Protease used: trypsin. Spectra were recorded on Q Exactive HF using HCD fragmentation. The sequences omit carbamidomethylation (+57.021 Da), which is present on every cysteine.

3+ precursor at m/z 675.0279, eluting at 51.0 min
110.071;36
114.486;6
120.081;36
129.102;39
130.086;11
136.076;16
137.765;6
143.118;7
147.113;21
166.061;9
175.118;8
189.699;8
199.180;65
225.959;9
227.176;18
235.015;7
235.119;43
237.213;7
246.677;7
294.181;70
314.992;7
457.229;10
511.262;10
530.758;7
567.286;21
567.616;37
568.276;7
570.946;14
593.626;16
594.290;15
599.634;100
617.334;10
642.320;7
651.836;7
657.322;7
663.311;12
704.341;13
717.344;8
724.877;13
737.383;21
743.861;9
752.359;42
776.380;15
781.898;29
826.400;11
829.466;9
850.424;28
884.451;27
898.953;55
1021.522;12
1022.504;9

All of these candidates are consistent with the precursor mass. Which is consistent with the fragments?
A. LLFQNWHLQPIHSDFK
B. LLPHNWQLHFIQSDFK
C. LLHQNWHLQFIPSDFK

B
Totals of matched b and y ions: 4 for A, 11 for B and 4 for C.

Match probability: 90%
Ions assigned:
110.071: immonium H
120.081: immonium F
129.102: y1-18
130.086: y1-17
147.113: y1
199.180: a2
227.176: b2
235.119: int. PH
294.181: y2
511.262: y8^2+
567.286: y13^3+
567.616: y13^3+ iso1
599.634: y14^3+
724.877: y11^2+
737.383: y6
781.898: y12^2+
850.424: y13^2+
884.451: y7
898.953: y14^2+
1021.522: y8